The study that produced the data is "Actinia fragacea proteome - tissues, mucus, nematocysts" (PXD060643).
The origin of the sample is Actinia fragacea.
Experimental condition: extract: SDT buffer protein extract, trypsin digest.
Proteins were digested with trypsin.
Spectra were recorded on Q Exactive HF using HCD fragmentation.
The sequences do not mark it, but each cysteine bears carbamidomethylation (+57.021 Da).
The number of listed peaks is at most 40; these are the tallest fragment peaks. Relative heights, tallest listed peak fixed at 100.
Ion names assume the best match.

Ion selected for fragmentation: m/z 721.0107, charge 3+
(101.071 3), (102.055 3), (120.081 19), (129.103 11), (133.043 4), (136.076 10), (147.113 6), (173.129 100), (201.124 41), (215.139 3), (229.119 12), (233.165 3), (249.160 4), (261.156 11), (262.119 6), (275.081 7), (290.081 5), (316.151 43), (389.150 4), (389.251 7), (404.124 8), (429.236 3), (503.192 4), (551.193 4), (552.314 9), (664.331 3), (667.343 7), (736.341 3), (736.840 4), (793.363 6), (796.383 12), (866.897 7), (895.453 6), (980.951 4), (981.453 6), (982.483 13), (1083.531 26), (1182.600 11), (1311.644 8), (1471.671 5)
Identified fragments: y1+ +K at 147.113, y2+ +N at 261.156, y3+ +K at 389.251, y4+ +Y at 552.314, y5+ +D at 667.343, y6+ +E at 796.383, y7+ +V at 895.453, y8+ +S at 982.483, y9+ +T at 1083.531, y10+ +V at 1182.600, y11+ +E at 1311.644, y12+ +C at 1471.671, y12++ at 736.341, y13++ +N at 793.363, y14++ +F at 866.897, y16++ +DL at 980.951, b2+ +SL at 201.124, b3+ +D at 316.151, b4+ +L at 429.236, y1-H2O+ at 129.103, a2+ at 173.129, int LD at 229.119, int FN at 262.119, int NC at 275.081, int CE at 290.081, int CEV at 389.150, int NCE at 404.124, int NCEV at 503.192, int FNCE at 551.193, imm(E) at 102.055, imm(F) at 120.081, imm(C(cam)) at 133.043, imm(Y) at 136.076, y12++ iso1 at 736.840, y16++ iso1 at 981.453
Sequences that fit:
* SLDLFNCEVTSVEDYKNK: near certain
Precursor mass error: +2.7 ppm
Bond coverage: 16 of 17